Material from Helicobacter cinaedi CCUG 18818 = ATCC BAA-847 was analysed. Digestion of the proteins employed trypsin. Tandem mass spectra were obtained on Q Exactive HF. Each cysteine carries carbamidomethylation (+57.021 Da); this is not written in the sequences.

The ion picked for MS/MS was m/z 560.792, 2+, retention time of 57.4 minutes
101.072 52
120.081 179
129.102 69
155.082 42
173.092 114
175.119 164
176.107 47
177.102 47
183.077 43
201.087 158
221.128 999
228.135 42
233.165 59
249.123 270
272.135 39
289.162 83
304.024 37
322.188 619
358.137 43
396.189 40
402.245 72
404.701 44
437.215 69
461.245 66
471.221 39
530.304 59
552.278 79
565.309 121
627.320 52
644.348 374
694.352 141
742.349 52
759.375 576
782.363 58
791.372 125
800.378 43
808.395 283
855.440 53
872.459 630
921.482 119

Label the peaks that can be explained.
175.119 is y1, 289.162 is y2, 402.245 is y3, 530.304 is y4, 644.348 is y5, 759.375 is y6, 872.459 is y7, 249.123 is b2, 272.135 is y2-NH3, 627.320 is y5-NH3, 742.349 is y6-NH3, 855.440 is y7-NH3, 221.128 is a2, 552.278 is prec-NH3^2, 228.135 is internal IN, 358.137 is internal DNQ, 471.221 is internal IDNQ, 101.072 is Q immonium, 120.081 is F immonium

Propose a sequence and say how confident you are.
TFIDNQINR
Probability: 0.99

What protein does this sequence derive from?
Ribonuclease J (rnj, A0AAI8MQ03), residues 600 to 608.

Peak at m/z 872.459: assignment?
m/z 872.459 is labelled y7, which refers to the last 7 residues (IDNQINR), charge 1+.